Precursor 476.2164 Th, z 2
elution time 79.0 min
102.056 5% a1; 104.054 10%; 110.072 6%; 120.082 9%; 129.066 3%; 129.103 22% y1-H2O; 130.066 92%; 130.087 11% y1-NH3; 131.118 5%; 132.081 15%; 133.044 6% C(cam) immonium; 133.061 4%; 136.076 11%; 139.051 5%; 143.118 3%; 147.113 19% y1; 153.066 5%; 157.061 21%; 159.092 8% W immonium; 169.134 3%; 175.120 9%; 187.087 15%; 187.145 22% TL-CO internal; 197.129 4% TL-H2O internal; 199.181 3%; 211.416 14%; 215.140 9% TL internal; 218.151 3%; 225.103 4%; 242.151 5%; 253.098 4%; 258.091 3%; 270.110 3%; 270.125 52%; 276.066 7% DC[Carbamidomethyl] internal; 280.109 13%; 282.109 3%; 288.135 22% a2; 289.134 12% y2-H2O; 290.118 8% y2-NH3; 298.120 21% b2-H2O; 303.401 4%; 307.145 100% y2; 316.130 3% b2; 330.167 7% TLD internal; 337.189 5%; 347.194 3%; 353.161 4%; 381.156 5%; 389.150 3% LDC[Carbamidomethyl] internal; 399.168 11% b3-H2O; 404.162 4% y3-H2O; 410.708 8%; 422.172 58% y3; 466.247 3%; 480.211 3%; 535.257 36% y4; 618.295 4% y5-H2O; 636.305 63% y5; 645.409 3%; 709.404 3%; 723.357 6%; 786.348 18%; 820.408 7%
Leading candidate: EWTLDC[Carbamidomethyl]K (prob. 0.99)
Calculated mass: 950.4168 Da
Explained intensity: 54%
Backbone bonds with an ion: 5 of 6
Protein match: GEO07753p1 (Dmel\CG11151, Q9VY92)
Protein positions: 43-49
Residues the ladder does not order: E1-W2

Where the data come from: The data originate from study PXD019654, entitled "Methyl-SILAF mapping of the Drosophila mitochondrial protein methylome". The analysed material came from Drosophila melanogaster. Protein cleavage by trypsin. Fragmentation technique: HCD.